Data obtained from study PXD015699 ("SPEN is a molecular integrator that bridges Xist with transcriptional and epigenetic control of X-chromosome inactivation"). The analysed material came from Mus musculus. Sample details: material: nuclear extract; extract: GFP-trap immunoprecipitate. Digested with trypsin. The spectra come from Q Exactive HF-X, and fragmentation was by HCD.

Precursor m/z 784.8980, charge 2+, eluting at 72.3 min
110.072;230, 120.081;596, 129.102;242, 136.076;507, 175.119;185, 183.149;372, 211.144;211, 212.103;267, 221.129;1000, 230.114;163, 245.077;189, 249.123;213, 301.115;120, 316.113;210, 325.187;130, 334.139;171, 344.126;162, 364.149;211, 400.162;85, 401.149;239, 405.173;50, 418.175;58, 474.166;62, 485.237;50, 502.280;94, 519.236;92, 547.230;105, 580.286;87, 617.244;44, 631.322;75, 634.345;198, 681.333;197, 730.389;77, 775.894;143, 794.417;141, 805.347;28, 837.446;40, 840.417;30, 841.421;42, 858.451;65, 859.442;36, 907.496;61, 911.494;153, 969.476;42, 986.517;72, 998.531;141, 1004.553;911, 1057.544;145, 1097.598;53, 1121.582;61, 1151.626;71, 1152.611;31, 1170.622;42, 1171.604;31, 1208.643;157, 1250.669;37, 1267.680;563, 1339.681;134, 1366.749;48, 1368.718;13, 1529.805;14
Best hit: QTMGFPLLTYQNR [very strong, 99%]
Modified residues: none
Elemental formula: C70H109N19O20S
Calculated mass: 1567.7817 Da
Mass error: -0.2 ppm
Bonds covered: 9 of 12
Species: Mus musculus
Order not fixed by the main ion series: Q1-T2, Y10-N12
Fragment ions:
| m/z | ion |
|---|---|
| 1004.553 | y8 |
| 120.081 | Imm-F |
| 136.076 | Imm-Y |
| 183.149 | PL-CO internal |
| 212.103 | b2-H2O |
| 401.149 | b4-NH3 |
| 211.144 | PL internal |
| 681.333 | y5 |
| 175.119 | y1 |
| 230.114 | b2 |
| 344.126 | b3-NH3 |
| 1208.643 | y10 |
| 775.894 | precursor-H2O^2 |
| 794.417 | y6 |
| 1339.681 | y11 |
| 547.230 | b5-H2O |
| 580.286 | y4 |
| 400.162 | b4-H2O |
| 1151.626 | y9 |
| 907.496 | y7 |
| 418.175 | b4 |
Probably co-isolated: TFDEAASTYVPIAQQVEAFHK/3 at m/z 784.72, with b2 249.123, b3 364.149, y4 502.280, y5 631.322, y6 730.389, y7 858.451, y9 1057.544, y10 1170.622, y11 1267.680, y12 1366.749, y13 1529.805